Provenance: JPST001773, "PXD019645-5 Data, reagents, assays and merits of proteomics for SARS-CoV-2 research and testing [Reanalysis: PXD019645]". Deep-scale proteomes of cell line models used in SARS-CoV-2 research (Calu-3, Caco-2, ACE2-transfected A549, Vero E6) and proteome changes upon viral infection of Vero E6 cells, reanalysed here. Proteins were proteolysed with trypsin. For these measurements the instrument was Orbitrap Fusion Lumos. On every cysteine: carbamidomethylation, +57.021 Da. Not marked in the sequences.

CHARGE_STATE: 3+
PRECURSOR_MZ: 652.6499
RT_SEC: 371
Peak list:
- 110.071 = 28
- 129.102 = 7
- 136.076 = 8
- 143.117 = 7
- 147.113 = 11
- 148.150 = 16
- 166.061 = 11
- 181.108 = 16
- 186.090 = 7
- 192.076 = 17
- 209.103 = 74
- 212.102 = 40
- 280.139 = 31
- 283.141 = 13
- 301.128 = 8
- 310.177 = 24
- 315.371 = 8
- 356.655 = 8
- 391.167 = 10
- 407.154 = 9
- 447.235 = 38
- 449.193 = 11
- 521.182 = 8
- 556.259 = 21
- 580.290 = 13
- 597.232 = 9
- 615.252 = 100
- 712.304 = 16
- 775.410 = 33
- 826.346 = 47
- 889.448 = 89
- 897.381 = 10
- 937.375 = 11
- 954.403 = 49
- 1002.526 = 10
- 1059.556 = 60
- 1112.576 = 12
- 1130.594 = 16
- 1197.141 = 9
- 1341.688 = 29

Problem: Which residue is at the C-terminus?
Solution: K, lysine.

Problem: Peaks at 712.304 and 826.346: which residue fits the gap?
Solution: The spacing comes out at 114.042. That corresponds to asparagine (N), residue mass 114.043.

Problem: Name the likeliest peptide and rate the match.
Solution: AHAYGDPNAGLNSQLHYK [99%]

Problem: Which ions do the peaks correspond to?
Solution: 147.113 y1; 310.177 y2; 447.235 y3; 775.410 y6; 889.448 y7; 1002.526 y8; 1059.556 y9; 1130.594 y10; 1341.688 y12; 209.103 b2; 280.139 b3; 615.252 b6; 712.304 b7; 356.655 b7 2+; 826.346 b8; 897.381 b9; 449.193 b9 2+; 954.403 b10; 129.102 y1-H2O; 1112.576 y10-H2O; 597.232 b6-H2O; 937.375 b10-NH3; 181.108 a2; 212.102 internal PN; 283.141 internal PNA; 301.128 internal HY; 407.154 internal AYGD; 110.071 immonium H; 136.076 immonium Y

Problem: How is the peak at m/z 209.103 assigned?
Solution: The signal at m/z 209.103 corresponds to b2, namely the first 2 residues (AH), charge 1+.